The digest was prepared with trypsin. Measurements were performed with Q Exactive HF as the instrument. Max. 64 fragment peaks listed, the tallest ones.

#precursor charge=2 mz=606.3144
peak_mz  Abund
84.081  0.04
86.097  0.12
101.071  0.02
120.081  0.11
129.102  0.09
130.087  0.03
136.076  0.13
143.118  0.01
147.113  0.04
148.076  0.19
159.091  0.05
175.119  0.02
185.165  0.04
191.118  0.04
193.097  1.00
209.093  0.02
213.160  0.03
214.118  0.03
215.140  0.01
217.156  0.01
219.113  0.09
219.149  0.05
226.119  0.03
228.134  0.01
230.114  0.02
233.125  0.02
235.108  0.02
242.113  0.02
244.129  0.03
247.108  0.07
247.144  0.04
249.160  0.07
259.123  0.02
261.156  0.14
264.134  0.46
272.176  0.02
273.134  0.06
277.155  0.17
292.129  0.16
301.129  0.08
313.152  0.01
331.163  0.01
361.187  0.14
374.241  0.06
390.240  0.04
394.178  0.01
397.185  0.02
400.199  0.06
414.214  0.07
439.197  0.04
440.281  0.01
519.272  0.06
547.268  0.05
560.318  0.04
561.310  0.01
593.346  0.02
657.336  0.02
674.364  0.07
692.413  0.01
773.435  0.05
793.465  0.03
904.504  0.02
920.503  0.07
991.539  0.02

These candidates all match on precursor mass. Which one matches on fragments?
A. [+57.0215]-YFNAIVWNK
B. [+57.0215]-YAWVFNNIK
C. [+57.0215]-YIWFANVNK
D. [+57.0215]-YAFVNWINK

Choice D ([+57.0215]-YAFVNWINK).

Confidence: 0.90
Annotation: 84.081 (imm K-17), 86.097 (imm L/I), 120.081 (imm F), 129.102 (y_1-18), 130.087 (y_1-17), 136.076 (imm Y), 147.113 (y_1), 159.091 (imm W), 191.118 (internal AF-28), 193.097 (a_1), 214.118 (internal VN), 219.113 (internal AF), 219.149 (internal FV-28), 228.134 (internal IN), 244.129 (y_2-17), 247.144 (internal FV), 261.156 (y_2), 264.134 (a_2), 273.134 (internal NW-28), 292.129 (b_2), 301.129 (internal NW), 361.187 (internal FVN), 374.241 (y_3), 400.199 (internal VNW), 414.214 (internal NWI), 439.197 (b_3), 547.268 (internal FVNW), 560.318 (y_4), 657.336 (y_5-17), 674.364 (y_5), 773.435 (y_6), 920.503 (y_7), 991.539 (y_8)